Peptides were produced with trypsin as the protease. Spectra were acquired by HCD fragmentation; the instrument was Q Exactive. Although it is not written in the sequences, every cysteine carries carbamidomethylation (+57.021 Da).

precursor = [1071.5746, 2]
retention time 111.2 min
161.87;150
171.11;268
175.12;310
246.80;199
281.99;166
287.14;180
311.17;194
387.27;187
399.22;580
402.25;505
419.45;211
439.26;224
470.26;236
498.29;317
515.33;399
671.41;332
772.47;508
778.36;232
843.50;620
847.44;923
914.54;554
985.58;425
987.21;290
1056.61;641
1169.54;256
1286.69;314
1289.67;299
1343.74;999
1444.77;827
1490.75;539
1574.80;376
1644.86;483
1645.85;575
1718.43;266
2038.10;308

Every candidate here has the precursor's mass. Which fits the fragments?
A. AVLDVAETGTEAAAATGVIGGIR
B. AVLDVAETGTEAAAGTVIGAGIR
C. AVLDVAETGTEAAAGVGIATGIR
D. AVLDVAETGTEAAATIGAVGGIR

AVLDVAETGTEAAAATGVIGGIR, listed as A. In terms of matched b and y ions, the counts are 16 for A, 12 for B, 12 for C and 13 for D.

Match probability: 99%
Peak identities: 171.11 [b2], 175.12 [y1], 399.22 [b4], 402.25 [y4], 498.29 [b5], 515.33 [y5], 671.41 [y7], 772.47 [y8], 843.50 [y9], 914.54 [y10], 985.58 [y11], 1056.61 [y12], 1286.69 [y14], 1343.74 [y15], 1444.77 [y16], 1644.86 [y18], 1645.85 [y18 isotope]